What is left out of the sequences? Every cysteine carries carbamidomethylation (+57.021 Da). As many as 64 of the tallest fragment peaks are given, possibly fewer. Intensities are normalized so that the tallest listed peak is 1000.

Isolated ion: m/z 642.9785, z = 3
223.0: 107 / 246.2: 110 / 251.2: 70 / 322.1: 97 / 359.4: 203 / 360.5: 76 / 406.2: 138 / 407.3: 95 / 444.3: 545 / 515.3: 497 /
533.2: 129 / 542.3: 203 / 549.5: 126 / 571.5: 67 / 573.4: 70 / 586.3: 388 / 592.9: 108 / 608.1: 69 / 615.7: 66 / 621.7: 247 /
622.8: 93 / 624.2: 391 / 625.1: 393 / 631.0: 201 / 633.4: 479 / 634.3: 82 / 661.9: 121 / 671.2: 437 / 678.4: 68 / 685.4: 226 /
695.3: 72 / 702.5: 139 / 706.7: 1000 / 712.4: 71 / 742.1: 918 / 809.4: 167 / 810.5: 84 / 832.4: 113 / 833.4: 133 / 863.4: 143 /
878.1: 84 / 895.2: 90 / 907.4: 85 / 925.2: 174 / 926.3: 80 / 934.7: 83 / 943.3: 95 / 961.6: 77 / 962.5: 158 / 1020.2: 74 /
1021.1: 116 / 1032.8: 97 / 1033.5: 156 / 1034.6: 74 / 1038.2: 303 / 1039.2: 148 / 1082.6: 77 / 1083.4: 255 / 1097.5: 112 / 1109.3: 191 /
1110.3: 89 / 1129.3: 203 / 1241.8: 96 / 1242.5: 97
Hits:
* AAAEAEAEAEGEIVAAPAEK	fairly confident, 90%
Mods: none | Elemental formula: C81H131N21O33 | Theoretical neutral mass: 1925.9218 Da | Error: -4.2 ppm | Neutral mass: 1925.914 Da | Stretches of unproven order: A1-E8, A9-E10, G11-I13, P17-K20
Peaks accounted for:
223.0: 107 ? / 246.2: 110 ? / 251.2: 70 ? / 322.1: 97 ? / 359.4: 203 ? / 360.5: 76 ? / 406.2: 138 ? / 407.3: 95 ? / 444.3: 545 y4 / 515.3: 497 y5 /
533.2: 129 ? / 542.3: 203 ? / 549.5: 126 ? / 571.5: 67 ? / 573.4: 70 ? / 586.3: 388 y6 / 592.9: 108 y12++ / 608.1: 69 ? / 615.7: 66 ? / 621.7: 247 b13++ /
622.8: 93 ? / 624.2: 391 ? / 625.1: 393 ? / 631.0: 201 ? / 633.4: 479 ? / 634.3: 82 ? / 661.9: 121 ? / 671.2: 437 b14++ / 678.4: 68 ? / 685.4: 226 y7 /
695.3: 72 ? / 702.5: 139 ? / 706.7: 1000 b15++ / 712.4: 71 ? / 742.1: 918 b16++ / 809.4: 167 ? / 810.5: 84 ? / 832.4: 113 ? / 833.4: 133 ? / 863.4: 143 ? /
878.1: 84 ? / 895.2: 90 ? / 907.4: 85 ? / 925.2: 174 ? / 926.3: 80 ? / 934.7: 83 ? / 943.3: 95 b10 / 961.6: 77 ? / 962.5: 158 ? / 1020.2: 74 ? /
1021.1: 116 ? / 1032.8: 97 ? / 1033.5: 156 ? / 1034.6: 74 ? / 1038.2: 303 ? / 1039.2: 148 ? / 1082.6: 77 ? / 1083.4: 255 ? / 1097.5: 112 ? / 1109.3: 191 ? /
1110.3: 89 ? / 1129.3: 203 ? / 1241.8: 96 ? / 1242.5: 97 b13

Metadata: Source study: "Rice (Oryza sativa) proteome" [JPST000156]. Sample organism: Oryza sativa. Conditions of this sample: material: undifferentiated cultured cells; extract: tryptic digest; fraction: IEF fraction 1. Proteins were cut into peptides with trypsin. Acquired on LTQ Orbitrap. Expect fragment mass errors of up to 0.5 m/z.